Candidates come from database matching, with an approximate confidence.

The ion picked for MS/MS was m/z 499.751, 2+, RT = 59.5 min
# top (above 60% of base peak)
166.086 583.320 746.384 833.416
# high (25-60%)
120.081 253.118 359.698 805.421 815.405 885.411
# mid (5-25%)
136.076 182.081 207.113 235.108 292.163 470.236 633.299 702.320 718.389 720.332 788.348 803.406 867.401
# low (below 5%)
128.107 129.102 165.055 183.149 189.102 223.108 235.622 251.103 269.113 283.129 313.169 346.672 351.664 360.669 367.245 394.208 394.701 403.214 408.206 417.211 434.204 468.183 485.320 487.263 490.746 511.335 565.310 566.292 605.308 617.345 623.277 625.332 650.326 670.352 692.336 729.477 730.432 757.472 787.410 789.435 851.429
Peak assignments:
* 120.081 = imm. F
* 136.076 = imm. Y
* 166.086 = y1
* 183.149 = a2
* 223.108 = internal YS-CO
* 235.108 = y2-H2O
* 251.103 = internal YS
* 253.118 = y2
* 292.163 = b5++
* 367.245 = b3
* 408.206 = b7-H2O++
* 417.211 = b7++
* 434.204 = y7-H2O++
* 470.236 = internal PRTD
* 490.746 = parent-H2O++
* 565.310 = b5-H2O
* 566.292 = b5-NH3
* 583.320 = b5
* 633.299 = internal PRTDY
* 718.389 = a6
* 720.332 = internal PRTDYS
* 746.384 = b6
* 805.421 = a7
* 815.405 = b7-H2O
* 833.416 = b7
* 867.401 = y7-H2O
* 885.411 = y7
ID: LPRTDYSF, 0.99
Intensity explained: 83%; Cleavages seen: 5 of 7; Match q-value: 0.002; Protein match: HLA class II histocompatibility antigen, DP alpha 1 chain (HLA-DPA1, P20036); Organism: Homo sapiens; Order taken from the database: P2-R3, T4-D5

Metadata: Derived from Homo sapiens. Sample details: extract: HLA-I bound peptides (immunoprecipitation). Proteolytic digestion was not part of the sample preparation. Setup: Orbitrap Fusion Lumos, HCD.